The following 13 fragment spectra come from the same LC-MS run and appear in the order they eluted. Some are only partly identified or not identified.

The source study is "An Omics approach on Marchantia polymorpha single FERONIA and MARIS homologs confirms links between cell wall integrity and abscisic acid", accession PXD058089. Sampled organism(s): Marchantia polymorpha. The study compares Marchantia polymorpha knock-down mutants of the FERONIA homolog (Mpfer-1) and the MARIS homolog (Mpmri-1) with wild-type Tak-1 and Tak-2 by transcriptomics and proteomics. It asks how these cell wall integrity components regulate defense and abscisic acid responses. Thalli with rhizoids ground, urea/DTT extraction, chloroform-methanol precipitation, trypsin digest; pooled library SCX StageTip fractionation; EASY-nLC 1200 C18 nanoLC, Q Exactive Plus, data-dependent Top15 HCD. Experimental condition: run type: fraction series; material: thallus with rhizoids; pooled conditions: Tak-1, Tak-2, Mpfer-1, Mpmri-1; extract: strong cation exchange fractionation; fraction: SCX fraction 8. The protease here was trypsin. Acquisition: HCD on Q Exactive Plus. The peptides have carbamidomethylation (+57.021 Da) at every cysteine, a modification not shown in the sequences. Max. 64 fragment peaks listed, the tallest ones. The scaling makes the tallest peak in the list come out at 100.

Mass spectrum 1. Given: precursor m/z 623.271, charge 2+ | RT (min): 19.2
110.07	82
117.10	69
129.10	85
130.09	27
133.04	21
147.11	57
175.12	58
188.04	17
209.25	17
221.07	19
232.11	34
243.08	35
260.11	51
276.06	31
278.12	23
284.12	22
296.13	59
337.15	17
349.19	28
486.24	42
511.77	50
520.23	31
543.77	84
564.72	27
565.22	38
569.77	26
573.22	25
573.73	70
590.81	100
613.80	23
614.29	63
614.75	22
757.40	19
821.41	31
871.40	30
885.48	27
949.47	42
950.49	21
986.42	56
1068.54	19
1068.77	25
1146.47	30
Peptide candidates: {"VCDEQQHW(ox)K": 0.75}
Labelled peaks:
110.07	82	imm(H)
117.10	69	n/a
129.10	85	y_1-H2O
130.09	27	y_1-NH3
133.04	21	imm(C(cam))
147.11	57	y_1
175.12	58	n/a
188.04	17	n/a
209.25	17	n/a
221.07	19	n/a
232.11	34	a_2
243.08	35	n/a
260.11	51	b_2
276.06	31	n/a
278.12	23	n/a
284.12	22	n/a
296.13	59	n/a
337.15	17	n/a
349.19	28	y_2
486.24	42	y_3
511.77	50	n/a
520.23	31	n/a
543.77	84	n/a
564.72	27	y_8-H2O^2
565.22	38	y_8-NH3^2
569.77	26	n/a
573.22	25	n/a
573.73	70	y_8^2
590.81	100	n/a
613.80	23	n/a
614.29	63	n/a
614.75	22	p-NH3^2
757.40	19	n/a
821.41	31	n/a
871.40	30	y_6
885.48	27	n/a
949.47	42	n/a
950.49	21	n/a
986.42	56	y_7
1068.54	19	n/a
1068.77	25	n/a
1146.47	30	n/a

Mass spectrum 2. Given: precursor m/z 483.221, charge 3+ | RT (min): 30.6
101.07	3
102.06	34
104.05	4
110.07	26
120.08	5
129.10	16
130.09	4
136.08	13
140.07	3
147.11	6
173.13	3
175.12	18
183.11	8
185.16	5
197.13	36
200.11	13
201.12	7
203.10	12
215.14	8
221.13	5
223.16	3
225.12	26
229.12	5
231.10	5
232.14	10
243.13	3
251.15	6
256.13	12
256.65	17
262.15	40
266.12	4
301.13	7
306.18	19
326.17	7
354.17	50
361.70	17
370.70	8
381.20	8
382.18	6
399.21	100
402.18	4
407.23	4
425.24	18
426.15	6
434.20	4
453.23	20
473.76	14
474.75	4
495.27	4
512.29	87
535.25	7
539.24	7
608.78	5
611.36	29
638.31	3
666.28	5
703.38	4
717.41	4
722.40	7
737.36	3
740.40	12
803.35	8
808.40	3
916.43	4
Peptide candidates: {"TEYHIHMTSDGR via the M+1 peak": 0.95}
Mods: none
Molecular formula: C60H91N19O21S
Monoisotopic mass: 1445.6358 Da
Explained intensity: 19%
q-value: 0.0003
Species: Marchantia polymorpha
Labelled peaks:
101.07	3	n/a
102.06	34	imm(E)
104.05	4	imm(M)
110.07	26	imm(H)
120.08	5	n/a
129.10	16	n/a
130.09	4	n/a
136.08	13	imm(Y)
140.07	3	n/a
147.11	6	n/a
173.13	3	n/a
175.12	18	y_1
183.11	8	n/a
185.16	5	n/a
197.13	36	n/a
200.11	13	n/a
201.12	7	n/a
203.10	12	a_2
215.14	8	n/a
221.13	5	n/a
223.16	3	n/a
225.12	26	n/a
229.12	5	n/a
231.10	5	b_2
232.14	10	y_2
243.13	3	n/a
251.15	6	n/a
256.13	12	n/a
256.65	17	n/a
262.15	40	n/a
266.12	4	n/a
301.13	7	n/a
306.18	19	n/a
326.17	7	n/a
354.17	50	n/a
361.70	17	n/a
370.70	8	n/a
381.20	8	n/a
382.18	6	b_6-H2O^2
399.21	100	n/a
402.18	4	y_7^2
407.23	4	n/a
425.24	18	n/a
426.15	6	n/a
434.20	4	y_4
453.23	20	n/a
473.76	14	n/a
474.75	4	n/a
495.27	4	n/a
512.29	87	n/a
535.25	7	y_5
539.24	7	n/a
608.78	5	y_10^2
611.36	29	n/a
638.31	3	n/a
666.28	5	y_6
703.38	4	n/a
717.41	4	n/a
722.40	7	n/a
737.36	3	n/a
740.40	12	n/a
803.35	8	y_7
808.40	3	n/a
916.43	4	y_8

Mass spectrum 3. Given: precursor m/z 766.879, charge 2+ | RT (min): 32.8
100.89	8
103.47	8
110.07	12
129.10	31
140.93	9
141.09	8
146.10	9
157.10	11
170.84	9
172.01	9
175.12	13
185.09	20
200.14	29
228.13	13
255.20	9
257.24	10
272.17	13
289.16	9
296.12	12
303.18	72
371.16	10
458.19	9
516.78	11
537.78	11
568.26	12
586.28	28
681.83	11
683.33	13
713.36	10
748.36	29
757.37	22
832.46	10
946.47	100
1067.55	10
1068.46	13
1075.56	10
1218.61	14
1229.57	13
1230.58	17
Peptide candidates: {"SPEGSKPGFQVDQR via the M+1 peak": 0.99}
Mods: none
Molecular formula: C65H102N20O23
Monoisotopic mass: 1530.7427 Da
Explained intensity: 63%
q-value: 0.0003
Labelled peaks:
100.89	8	n/a
103.47	8	n/a
110.07	12	n/a
129.10	31	n/a
140.93	9	n/a
141.09	8	n/a
146.10	9	n/a
157.10	11	a_2
170.84	9	n/a
172.01	9	n/a
175.12	13	y_1
185.09	20	b_2
200.14	29	internal QV-CO
228.13	13	internal QV
255.20	9	n/a
257.24	10	n/a
272.17	13	n/a
289.16	9	n/a
296.12	12	b_3-H2O
303.18	72	y_2
371.16	10	b_4
458.19	9	b_5
516.78	11	n/a
537.78	11	y_9^2
568.26	12	b_6-H2O
586.28	28	b_6
681.83	11	n/a
683.33	13	b_7
713.36	10	n/a
748.36	29	n/a
757.37	22	p-H2O^2
832.46	10	n/a
946.47	100	y_8
1067.55	10	n/a
1068.46	13	n/a
1075.56	10	n/a
1218.61	14	y_11
1229.57	13	b_12
1230.58	17	b_12 M+1

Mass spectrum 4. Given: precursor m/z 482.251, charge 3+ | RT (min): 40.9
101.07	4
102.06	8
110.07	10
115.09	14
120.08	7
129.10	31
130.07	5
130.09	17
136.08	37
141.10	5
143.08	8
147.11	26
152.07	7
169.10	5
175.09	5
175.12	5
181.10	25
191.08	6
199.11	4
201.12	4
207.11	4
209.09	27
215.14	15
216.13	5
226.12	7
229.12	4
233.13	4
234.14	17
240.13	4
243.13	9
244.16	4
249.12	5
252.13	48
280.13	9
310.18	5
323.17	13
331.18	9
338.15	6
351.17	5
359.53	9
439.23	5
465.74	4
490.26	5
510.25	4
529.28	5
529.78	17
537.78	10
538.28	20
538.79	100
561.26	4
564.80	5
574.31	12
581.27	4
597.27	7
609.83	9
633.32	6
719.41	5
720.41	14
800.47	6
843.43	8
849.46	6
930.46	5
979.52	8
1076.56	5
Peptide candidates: none found

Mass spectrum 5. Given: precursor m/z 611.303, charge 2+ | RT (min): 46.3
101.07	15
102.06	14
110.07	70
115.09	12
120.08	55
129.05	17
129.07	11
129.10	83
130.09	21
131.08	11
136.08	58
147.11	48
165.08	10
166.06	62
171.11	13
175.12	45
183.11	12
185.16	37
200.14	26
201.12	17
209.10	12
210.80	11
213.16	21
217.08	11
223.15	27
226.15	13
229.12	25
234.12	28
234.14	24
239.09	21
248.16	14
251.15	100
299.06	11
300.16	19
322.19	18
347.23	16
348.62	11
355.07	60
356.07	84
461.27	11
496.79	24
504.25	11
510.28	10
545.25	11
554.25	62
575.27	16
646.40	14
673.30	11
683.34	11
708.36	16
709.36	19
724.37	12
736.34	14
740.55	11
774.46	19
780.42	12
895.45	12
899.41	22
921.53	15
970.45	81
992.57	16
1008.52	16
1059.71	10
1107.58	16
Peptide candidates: {"IHAYEMELSK via the M+1 peak": 0.99}
Mods: none
Molecular formula: C54H85N13O17S
Monoisotopic mass: 1219.5907 Da
Explained intensity: 41%
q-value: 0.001
Labelled peaks:
101.07	15	n/a
102.06	14	imm(E)
110.07	70	imm(H)
115.09	12	n/a
120.08	55	n/a
129.05	17	n/a
129.07	11	n/a
129.10	83	y_1-H2O
130.09	21	y_1-NH3
131.08	11	n/a
136.08	58	imm(Y)
147.11	48	y_1
165.08	10	n/a
166.06	62	n/a
171.11	13	n/a
175.12	45	n/a
183.11	12	n/a
185.16	37	n/a
200.14	26	n/a
201.12	17	n/a
209.10	12	n/a
210.80	11	n/a
213.16	21	n/a
217.08	11	n/a
223.15	27	a_2
226.15	13	n/a
229.12	25	n/a
234.12	28	n/a
234.14	24	y_2
239.09	21	n/a
248.16	14	n/a
251.15	100	b_2
299.06	11	n/a
300.16	19	n/a
322.19	18	b_3
347.23	16	y_3
348.62	11	n/a
355.07	60	n/a
356.07	84	n/a
461.27	11	n/a
496.79	24	n/a
504.25	11	n/a
510.28	10	n/a
545.25	11	y_9-H2O^2
554.25	62	y_9^2
575.27	16	n/a
646.40	14	n/a
673.30	11	n/a
683.34	11	n/a
708.36	16	n/a
709.36	19	n/a
724.37	12	n/a
736.34	14	y_6
740.55	11	n/a
774.46	19	n/a
780.42	12	n/a
895.45	12	n/a
899.41	22	y_7
921.53	15	n/a
970.45	81	y_8
992.57	16	n/a
1008.52	16	n/a
1059.71	10	n/a
1107.58	16	n/a

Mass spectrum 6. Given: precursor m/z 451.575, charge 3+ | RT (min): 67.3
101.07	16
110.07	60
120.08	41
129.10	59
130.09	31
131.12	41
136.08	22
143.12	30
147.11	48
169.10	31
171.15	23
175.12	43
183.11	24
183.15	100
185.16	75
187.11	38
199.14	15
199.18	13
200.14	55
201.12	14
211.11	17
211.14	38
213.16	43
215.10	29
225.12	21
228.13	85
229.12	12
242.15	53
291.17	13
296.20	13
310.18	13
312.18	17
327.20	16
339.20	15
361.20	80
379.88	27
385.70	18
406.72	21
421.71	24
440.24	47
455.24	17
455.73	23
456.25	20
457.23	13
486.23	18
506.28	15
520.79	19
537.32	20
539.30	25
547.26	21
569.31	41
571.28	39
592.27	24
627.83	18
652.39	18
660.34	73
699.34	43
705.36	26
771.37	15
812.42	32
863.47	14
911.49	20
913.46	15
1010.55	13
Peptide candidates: {"VDPLQM(ox)IVQHR via the M+1 peak": 0.75, "VDP(ox)LQMIVQHR via the M+1 peak": 0.10, "PLVEAHLDACVK via the M+1 peak": 0.05}
Labelled peaks, assuming the first:
101.07	16	imm(Q)
110.07	60	imm(H)
120.08	41	n/a
129.10	59	n/a
130.09	31	n/a
131.12	41	n/a
136.08	22	n/a
143.12	30	n/a
147.11	48	n/a
169.10	31	n/a
171.15	23	n/a
175.12	43	y_1
183.11	24	n/a
183.15	100	n/a
185.16	75	n/a
187.11	38	a_2
199.14	15	n/a
199.18	13	n/a
200.14	55	n/a
201.12	14	n/a
211.11	17	n/a
211.14	38	n/a
213.16	43	n/a
215.10	29	b_2
225.12	21	n/a
228.13	85	n/a
229.12	12	n/a
242.15	53	n/a
291.17	13	n/a
296.20	13	n/a
310.18	13	n/a
312.18	17	y_2
327.20	16	n/a
339.20	15	n/a
361.20	80	n/a
379.88	27	y_9^3
385.70	18	n/a
406.72	21	n/a
421.71	24	n/a
440.24	47	y_3
455.24	17	n/a
455.73	23	y_7-NH3^2
456.25	20	n/a
457.23	13	n/a
486.23	18	n/a
506.28	15	n/a
520.79	19	y_8^2
537.32	20	y_9-CH4SO^2
539.30	25	y_4
547.26	21	n/a
569.31	41	y_9^2
571.28	39	n/a
592.27	24	n/a
627.83	18	n/a
652.39	18	y_5
660.34	73	n/a
699.34	43	n/a
705.36	26	n/a
771.37	15	n/a
812.42	32	n/a
863.47	14	n/a
911.49	20	n/a
913.46	15	n/a
1010.55	13	n/a

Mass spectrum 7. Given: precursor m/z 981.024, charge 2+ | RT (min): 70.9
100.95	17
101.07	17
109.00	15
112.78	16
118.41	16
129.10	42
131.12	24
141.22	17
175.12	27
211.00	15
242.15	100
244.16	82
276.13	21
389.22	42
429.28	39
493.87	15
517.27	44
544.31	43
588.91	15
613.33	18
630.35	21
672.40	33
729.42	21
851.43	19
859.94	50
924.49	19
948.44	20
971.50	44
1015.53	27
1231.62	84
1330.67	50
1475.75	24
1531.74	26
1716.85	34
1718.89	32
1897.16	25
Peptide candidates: {"IQFQLVSEDLDKN(deam)GKPK via the M+1 peak": 0.85}
Mods: deamidation on N13
Molecular formula: C87H142N22O29
Monoisotopic mass: 1959.0313 Da
Explained intensity: 77%
Labelled peaks:
100.95	17	n/a
101.07	17	imm(Q)
109.00	15	n/a
112.78	16	n/a
118.41	16	n/a
129.10	42	y_1-H2O
131.12	24	n/a
141.22	17	n/a
175.12	27	n/a
211.00	15	n/a
242.15	100	b_2
244.16	82	y_2
276.13	21	internal QF
389.22	42	b_3
429.28	39	y_4
493.87	15	n/a
517.27	44	b_4
544.31	43	y_5
588.91	15	n/a
613.33	18	b_5-NH3
630.35	21	b_5
672.40	33	y_6
729.42	21	b_6
851.43	19	y_15-NH3^2
859.94	50	y_15^2
924.49	19	n/a
948.44	20	n/a
971.50	44	p-H2O^2
1015.53	27	y_9
1231.62	84	y_11
1330.67	50	y_12
1475.75	24	n/a
1531.74	26	b_13
1716.85	34	b_15
1718.89	32	y_15
1897.16	25	n/a

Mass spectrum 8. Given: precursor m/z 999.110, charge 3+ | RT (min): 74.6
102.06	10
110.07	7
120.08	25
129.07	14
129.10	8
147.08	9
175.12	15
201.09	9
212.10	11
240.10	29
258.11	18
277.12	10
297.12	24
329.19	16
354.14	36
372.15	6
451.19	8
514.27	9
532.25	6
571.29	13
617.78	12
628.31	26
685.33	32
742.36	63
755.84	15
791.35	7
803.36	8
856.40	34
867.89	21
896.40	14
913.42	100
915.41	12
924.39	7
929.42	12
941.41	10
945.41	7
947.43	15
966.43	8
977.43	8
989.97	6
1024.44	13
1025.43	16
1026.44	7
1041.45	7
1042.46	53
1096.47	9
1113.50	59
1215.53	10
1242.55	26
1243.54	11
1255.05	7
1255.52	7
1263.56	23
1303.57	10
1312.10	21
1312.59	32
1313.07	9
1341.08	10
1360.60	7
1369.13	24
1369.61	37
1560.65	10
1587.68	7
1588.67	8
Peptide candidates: {"EQGGPPPFHPGAFDGNFEAEGNGGGGGGAGPR via the M+1 peak": 0.99}
Mods: none
Molecular formula: C129H180N40O44
Monoisotopic mass: 2993.3077 Da
Explained intensity: 80%
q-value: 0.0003
Labelled peaks:
102.06	10	a_1
110.07	7	imm(H)
120.08	25	imm(F)
129.07	14	internal GA
129.10	8	n/a
147.08	9	n/a
175.12	15	y_1
201.09	9	internal EA
212.10	11	internal GGP
240.10	29	b_2-H2O
258.11	18	b_2
277.12	10	internal FE
297.12	24	b_3-H2O
329.19	16	y_3
354.14	36	b_4-H2O
372.15	6	b_4
451.19	8	b_5-H2O
514.27	9	y_6
532.25	6	n/a
571.29	13	y_7
617.78	12	n/a
628.31	26	y_8
685.33	32	y_9
742.36	63	y_10
755.84	15	n/a
791.35	7	n/a
803.36	8	b_16^2
856.40	34	y_11
867.89	21	b_17-H2O^2
896.40	14	y_12-NH3
913.42	100	y_12
915.41	12	n/a
924.39	7	n/a
929.42	12	b_9-H2O
941.41	10	b_18^2
945.41	7	n/a
947.43	15	b_9
966.43	8	n/a
977.43	8	n/a
989.97	6	n/a
1024.44	13	y_23^2
1025.43	16	y_13-NH3
1026.44	7	n/a
1041.45	7	b_20^2
1042.46	53	y_13
1096.47	9	y_14-NH3
1113.50	59	y_14
1215.53	10	n/a
1242.55	26	y_15
1243.54	11	n/a
1255.05	7	y_27-NH3^2
1255.52	7	n/a
1263.56	23	y_27^2
1303.57	10	y_28-NH3^2
1312.10	21	y_28^2
1312.59	32	n/a
1313.07	9	n/a
1341.08	10	n/a
1360.60	7	y_30-NH3^2
1369.13	24	y_30^2
1369.61	37	n/a
1560.65	10	y_18
1587.68	7	b_16-H2O
1588.67	8	b_16-NH3

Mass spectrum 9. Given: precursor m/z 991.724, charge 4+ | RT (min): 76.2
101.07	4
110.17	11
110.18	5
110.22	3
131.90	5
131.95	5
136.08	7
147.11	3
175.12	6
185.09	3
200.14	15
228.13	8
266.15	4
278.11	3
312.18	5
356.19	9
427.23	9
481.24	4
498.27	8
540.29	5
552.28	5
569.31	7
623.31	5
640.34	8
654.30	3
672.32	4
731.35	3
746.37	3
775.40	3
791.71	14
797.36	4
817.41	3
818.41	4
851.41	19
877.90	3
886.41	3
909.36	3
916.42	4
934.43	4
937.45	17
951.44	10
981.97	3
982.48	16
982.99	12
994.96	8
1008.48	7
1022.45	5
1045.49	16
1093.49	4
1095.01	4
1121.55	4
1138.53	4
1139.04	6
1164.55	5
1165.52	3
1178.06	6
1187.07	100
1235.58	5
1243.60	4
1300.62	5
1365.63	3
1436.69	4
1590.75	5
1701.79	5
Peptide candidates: {"NIQAAAAGSTGSGNYNIPSVTSAEPMSQHLAPQGDVEHR via the M+1 peak": 0.98}
Mods: none
Molecular formula: C165H260N52O60S
Monoisotopic mass: 3961.8613 Da
Explained intensity: 69%
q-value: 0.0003
Labelled peaks:
101.07	4	imm(Q)
110.17	11	n/a
110.18	5	n/a
110.22	3	n/a
131.90	5	n/a
131.95	5	n/a
136.08	7	imm(Y)
147.11	3	n/a
175.12	6	y_1
185.09	3	internal PS
200.14	15	a_2
228.13	8	b_2
266.15	4	n/a
278.11	3	internal NY
312.18	5	y_2
356.19	9	b_3
427.23	9	b_4
481.24	4	b_5-NH3
498.27	8	b_5
540.29	5	y_4
552.28	5	b_6-NH3
569.31	7	b_6
623.31	5	b_7-NH3
640.34	8	b_7
654.30	3	n/a
672.32	4	n/a
731.35	3	n/a
746.37	3	n/a
775.40	3	n/a
791.71	14	y_22^3
797.36	4	n/a
817.41	3	n/a
818.41	4	n/a
851.41	19	y_15^2
877.90	3	n/a
886.41	3	n/a
909.36	3	n/a
916.42	4	n/a
934.43	4	n/a
937.45	17	y_8
951.44	10	y_17^2
981.97	3	n/a
982.48	16	n/a
982.99	12	n/a
994.96	8	y_18^2
1008.48	7	y_9
1022.45	5	n/a
1045.49	16	y_19^2
1093.49	4	n/a
1095.01	4	y_20^2
1121.55	4	n/a
1138.53	4	y_21^2
1139.04	6	n/a
1164.55	5	n/a
1165.52	3	n/a
1178.06	6	y_22-H2O^2
1187.07	100	y_22^2
1235.58	5	n/a
1243.60	4	y_23^2
1300.62	5	y_24^2
1365.63	3	n/a
1436.69	4	n/a
1590.75	5	b_17
1701.79	5	y_15

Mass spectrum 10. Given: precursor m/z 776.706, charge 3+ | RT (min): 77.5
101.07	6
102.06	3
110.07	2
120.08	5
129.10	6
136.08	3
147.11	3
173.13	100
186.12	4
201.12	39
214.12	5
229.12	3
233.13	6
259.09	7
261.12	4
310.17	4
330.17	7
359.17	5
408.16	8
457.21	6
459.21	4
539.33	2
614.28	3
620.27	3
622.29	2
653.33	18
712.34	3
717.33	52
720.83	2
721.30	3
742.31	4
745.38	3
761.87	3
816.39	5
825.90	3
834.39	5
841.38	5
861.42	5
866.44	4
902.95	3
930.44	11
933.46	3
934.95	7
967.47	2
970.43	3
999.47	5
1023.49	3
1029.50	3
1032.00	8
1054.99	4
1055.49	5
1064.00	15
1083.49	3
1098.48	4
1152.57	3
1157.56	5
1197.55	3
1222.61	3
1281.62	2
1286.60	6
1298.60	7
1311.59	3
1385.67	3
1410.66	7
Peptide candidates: {"TVEEFAAGHVEGAVNVPYM(ox)YK via the M+1 peak": 0.99}
Mods: oxidation on M19
Molecular formula: C105H155N25O33S
Monoisotopic mass: 2326.0940 Da
Explained intensity: 85%
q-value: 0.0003
Labelled peaks:
101.07	6	n/a
102.06	3	imm(E)
110.07	2	imm(H)
120.08	5	imm(F)
129.10	6	y_1-H2O
136.08	3	imm(Y)
147.11	3	y_1
173.13	100	a_2
186.12	4	internal VN-CO
201.12	39	b_2
214.12	5	internal VN
229.12	3	internal VE
233.13	6	n/a
259.09	7	internal EE
261.12	4	internal PY
310.17	4	y_2
330.17	7	b_3
359.17	5	y_5^2
408.16	8	internal PYM(ox)
457.21	6	y_3
459.21	4	b_4
539.33	2	n/a
614.28	3	b_12^2
620.27	3	y_4
622.29	2	n/a
653.33	18	y_5-CH4SO
712.34	3	n/a
717.33	52	y_5
720.83	2	n/a
721.30	3	n/a
742.31	4	n/a
745.38	3	n/a
761.87	3	y_13^2
816.39	5	y_6
825.90	3	y_15^2
834.39	5	n/a
841.38	5	n/a
861.42	5	y_16^2
866.44	4	y_7-CH4SO
902.95	3	y_17-CH4SO^2
930.44	11	y_7
933.46	3	n/a
934.95	7	y_17^2
967.47	2	y_18-CH4SO^2
970.43	3	n/a
999.47	5	y_18^2
1023.49	3	b_10-H2O
1029.50	3	y_8
1032.00	8	y_19-CH4SO^2
1054.99	4	y_19-H2O^2
1055.49	5	y_19-NH3^2
1064.00	15	y_19^2
1083.49	3	n/a
1098.48	4	n/a
1152.57	3	n/a
1157.56	5	y_10
1197.55	3	n/a
1222.61	3	y_11-CH4SO
1281.62	2	n/a
1286.60	6	y_11
1298.60	7	b_13
1311.59	3	n/a
1385.67	3	y_12
1410.66	7	n/a

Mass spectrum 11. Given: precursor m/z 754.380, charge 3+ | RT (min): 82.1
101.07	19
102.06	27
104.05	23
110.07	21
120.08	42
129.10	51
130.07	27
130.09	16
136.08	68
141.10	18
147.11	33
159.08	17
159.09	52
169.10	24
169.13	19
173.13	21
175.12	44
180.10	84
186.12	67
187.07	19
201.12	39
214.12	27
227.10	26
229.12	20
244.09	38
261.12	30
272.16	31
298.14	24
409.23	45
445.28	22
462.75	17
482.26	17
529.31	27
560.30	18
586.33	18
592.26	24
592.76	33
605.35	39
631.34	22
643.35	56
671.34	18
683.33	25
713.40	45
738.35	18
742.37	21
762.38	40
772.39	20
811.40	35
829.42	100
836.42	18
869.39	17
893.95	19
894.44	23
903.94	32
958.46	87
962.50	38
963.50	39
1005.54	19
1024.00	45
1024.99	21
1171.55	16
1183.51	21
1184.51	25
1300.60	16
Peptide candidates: {"HIGTQSGGMDQAISLMADAGVAK via the M+3 peak": 0.90}
Mods: none
Molecular formula: C93H156N28O33S2
Monoisotopic mass: 2257.0831 Da
Explained intensity: 26%
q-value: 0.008
Labelled peaks:
101.07	19	imm(Q)
102.06	27	n/a
104.05	23	imm(M)
110.07	21	imm(H)
120.08	42	n/a
129.10	51	y_1-H2O
130.07	27	n/a
130.09	16	y_1-NH3
136.08	68	n/a
141.10	18	n/a
147.11	33	y_1
159.08	17	n/a
159.09	52	n/a
169.10	24	n/a
169.13	19	n/a
173.13	21	n/a
175.12	44	n/a
180.10	84	n/a
186.12	67	n/a
187.07	19	n/a
201.12	39	y_2-NH3
214.12	27	n/a
227.10	26	n/a
229.12	20	n/a
244.09	38	n/a
261.12	30	n/a
272.16	31	n/a
298.14	24	n/a
409.23	45	n/a
445.28	22	y_5
462.75	17	n/a
482.26	17	n/a
529.31	27	n/a
560.30	18	y_6
586.33	18	n/a
592.26	24	b_12^2
592.76	33	b_12^2 M+1
605.35	39	n/a
631.34	22	y_7
643.35	56	n/a
671.34	18	n/a
683.33	25	n/a
713.40	45	n/a
738.35	18	b_8
742.37	21	n/a
762.38	40	y_8
772.39	20	n/a
811.40	35	n/a
829.42	100	n/a
836.42	18	n/a
869.39	17	b_9
893.95	19	n/a
894.44	23	n/a
903.94	32	n/a
958.46	87	n/a
962.50	38	y_10
963.50	39	y_10 M+1
1005.54	19	n/a
1024.00	45	n/a
1024.99	21	n/a
1171.55	16	n/a
1183.51	21	b_12
1184.51	25	b_12 M+1
1300.60	16	n/a

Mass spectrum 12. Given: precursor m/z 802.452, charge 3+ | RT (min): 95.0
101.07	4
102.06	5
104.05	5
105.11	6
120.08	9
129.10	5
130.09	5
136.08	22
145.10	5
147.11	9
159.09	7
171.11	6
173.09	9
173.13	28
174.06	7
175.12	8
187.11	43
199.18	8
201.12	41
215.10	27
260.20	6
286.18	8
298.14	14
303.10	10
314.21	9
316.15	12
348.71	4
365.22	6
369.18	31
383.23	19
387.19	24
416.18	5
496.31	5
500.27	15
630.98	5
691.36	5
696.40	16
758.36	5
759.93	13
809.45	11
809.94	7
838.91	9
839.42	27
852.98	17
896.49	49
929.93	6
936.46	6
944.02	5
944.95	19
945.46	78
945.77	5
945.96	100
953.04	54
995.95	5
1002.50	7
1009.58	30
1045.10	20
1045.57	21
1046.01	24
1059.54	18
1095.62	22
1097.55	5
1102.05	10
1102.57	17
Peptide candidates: {"DVTAILSSVGAEADKDKIAFLLK via the M+1 peak": 0.90}
Mods: none
Molecular formula: C108H182N26O35
Monoisotopic mass: 2403.3261 Da
Explained intensity: 42%
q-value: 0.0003
Species: Marchantia polymorpha
Labelled peaks:
101.07	4	n/a
102.06	5	imm(E)
104.05	5	n/a
105.11	6	n/a
120.08	9	imm(F)
129.10	5	y_1-H2O
130.09	5	y_1-NH3
136.08	22	n/a
145.10	5	n/a
147.11	9	y_1
159.09	7	n/a
171.11	6	n/a
173.09	9	n/a
173.13	28	n/a
174.06	7	n/a
175.12	8	n/a
187.11	43	a_2
199.18	8	n/a
201.12	41	n/a
215.10	27	b_2
260.20	6	y_2
286.18	8	internal TAI
298.14	14	b_3-H2O
303.10	10	n/a
314.21	9	internal ILS
316.15	12	b_3
348.71	4	n/a
365.22	6	n/a
369.18	31	b_4-H2O
383.23	19	n/a
387.19	24	b_4
416.18	5	n/a
496.31	5	n/a
500.27	15	b_5
630.98	5	n/a
691.36	5	n/a
696.40	16	n/a
758.36	5	n/a
759.93	13	y_14^2
809.45	11	y_15^2
809.94	7	n/a
838.91	9	n/a
839.42	27	n/a
852.98	17	y_16^2
896.49	49	y_17^2
929.93	6	n/a
936.46	6	n/a
944.02	5	y_18-H2O^2
944.95	19	n/a
945.46	78	n/a
945.77	5	n/a
945.96	100	n/a
953.04	54	y_18^2
995.95	5	n/a
1002.50	7	n/a
1009.58	30	y_19^2
1045.10	20	y_20^2
1045.57	21	n/a
1046.01	24	n/a
1059.54	18	n/a
1095.62	22	y_21^2
1097.55	5	n/a
1102.05	10	n/a
1102.57	17	n/a

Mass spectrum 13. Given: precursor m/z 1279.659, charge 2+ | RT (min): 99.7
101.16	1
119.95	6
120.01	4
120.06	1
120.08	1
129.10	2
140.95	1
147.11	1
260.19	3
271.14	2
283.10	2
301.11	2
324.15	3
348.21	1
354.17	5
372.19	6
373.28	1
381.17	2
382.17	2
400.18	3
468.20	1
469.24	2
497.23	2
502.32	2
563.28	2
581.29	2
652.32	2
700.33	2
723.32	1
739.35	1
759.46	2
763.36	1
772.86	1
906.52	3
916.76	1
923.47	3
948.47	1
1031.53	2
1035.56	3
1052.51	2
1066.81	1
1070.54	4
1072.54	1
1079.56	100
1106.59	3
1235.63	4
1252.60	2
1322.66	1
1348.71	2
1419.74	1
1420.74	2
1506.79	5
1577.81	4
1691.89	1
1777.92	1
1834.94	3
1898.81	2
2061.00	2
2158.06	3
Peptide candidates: {"EGGGVPPEGSLASAIEAEFGSLEILK via the M+1 peak": 0.99}
Mods: none
Molecular formula: C113H181N27O40
Monoisotopic mass: 2556.2959 Da
Explained intensity: 80%
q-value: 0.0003
Labelled peaks:
101.16	1	n/a
119.95	6	n/a
120.01	4	n/a
120.06	1	n/a
120.08	1	imm(F)
129.10	2	y_1-H2O
140.95	1	n/a
147.11	1	y_1
260.19	3	y_2
271.14	2	internal GGGV
283.10	2	b_4-H2O
301.11	2	b_4
324.15	3	internal PPE
348.21	1	n/a
354.17	5	n/a
372.19	6	a_5
373.28	1	y_3
381.17	2	internal PPEG
382.17	2	b_5-H2O
400.18	3	b_5
468.20	1	internal PPEGS
469.24	2	a_6
497.23	2	b_6
502.32	2	y_4
563.28	2	n/a
581.29	2	internal PPEGSL
652.32	2	n/a
700.33	2	n/a
723.32	1	b_8
739.35	1	n/a
759.46	2	y_7
763.36	1	n/a
772.86	1	n/a
906.52	3	y_8
916.76	1	n/a
923.47	3	n/a
948.47	1	n/a
1031.53	2	n/a
1035.56	3	y_9
1052.51	2	n/a
1066.81	1	n/a
1070.54	4	y_21-H2O^2
1072.54	1	n/a
1079.56	100	y_21^2
1106.59	3	y_10
1235.63	4	y_11
1252.60	2	n/a
1322.66	1	b_15
1348.71	2	y_12
1419.74	1	y_13
1420.74	2	y_13 M+1
1506.79	5	y_14
1577.81	4	y_15
1691.89	1	n/a
1777.92	1	y_17
1834.94	3	y_18
1898.81	2	n/a
2061.00	2	n/a
2158.06	3	y_21